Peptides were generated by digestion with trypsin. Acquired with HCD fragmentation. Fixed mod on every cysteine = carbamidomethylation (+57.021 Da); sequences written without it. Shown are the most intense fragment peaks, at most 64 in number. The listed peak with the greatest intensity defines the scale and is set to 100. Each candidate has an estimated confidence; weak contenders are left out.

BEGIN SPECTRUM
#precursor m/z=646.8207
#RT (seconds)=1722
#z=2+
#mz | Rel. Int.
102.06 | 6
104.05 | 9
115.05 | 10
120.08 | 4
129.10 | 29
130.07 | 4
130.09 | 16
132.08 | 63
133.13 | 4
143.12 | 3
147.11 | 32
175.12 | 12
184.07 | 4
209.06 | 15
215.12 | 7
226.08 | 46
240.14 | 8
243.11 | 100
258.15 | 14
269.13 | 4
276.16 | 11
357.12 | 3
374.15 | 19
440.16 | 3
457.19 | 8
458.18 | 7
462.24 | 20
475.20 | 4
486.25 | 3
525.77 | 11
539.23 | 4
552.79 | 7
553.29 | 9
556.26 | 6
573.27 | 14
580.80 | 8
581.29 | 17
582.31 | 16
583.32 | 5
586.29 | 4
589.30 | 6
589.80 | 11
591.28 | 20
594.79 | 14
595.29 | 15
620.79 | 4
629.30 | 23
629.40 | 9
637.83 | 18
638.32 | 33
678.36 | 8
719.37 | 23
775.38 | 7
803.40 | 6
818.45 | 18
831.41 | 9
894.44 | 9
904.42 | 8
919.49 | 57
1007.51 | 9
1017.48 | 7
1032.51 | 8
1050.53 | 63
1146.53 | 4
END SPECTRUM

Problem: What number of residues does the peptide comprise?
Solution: 10 amino acid residues.

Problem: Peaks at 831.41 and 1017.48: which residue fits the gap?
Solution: The separation is 186.07, consistent with tryptophan (W) at residue mass 186.08.

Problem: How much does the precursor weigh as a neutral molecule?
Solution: 1291.627 Da [(m/z − 1.00728) × 2].

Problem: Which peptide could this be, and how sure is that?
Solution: NQMTVKEWEK
Certainty: high, 99%
Other possibilities: none

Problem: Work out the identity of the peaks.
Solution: 102.06 imm. E, 104.05 imm. M, 129.10 y(1)-H2O, 130.09 y(1)-NH3, 147.11 y(1), 215.12 a(2), 226.08 b(2)-NH3, 243.11 b(2), 258.15 y(2)-H2O, 276.16 y(2), 357.12 b(3)-NH3, 374.15 b(3), 457.19 b(4)-H2O, 458.18 b(4)-NH3, 462.24 y(3), 475.20 b(4), 525.77 y(8)++, 556.26 b(5)-H2O, 573.27 y(4)-H2O, 580.80 y(9)-H2O++, 581.29 y(9)-NH3++, 589.80 y(9)++, 591.28 y(4), 638.32 p-NH3++, 719.37 y(5), 818.45 y(6), 831.41 b(7), 919.49 y(7), 1017.48 b(8), 1050.53 y(8), 1146.53 b(9)

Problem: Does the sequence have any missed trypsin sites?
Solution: After K6; 1 in total.

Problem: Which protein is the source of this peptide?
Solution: DNA replication licensing factor MCM6 (MCM6, Q14566), residues 327 to 336.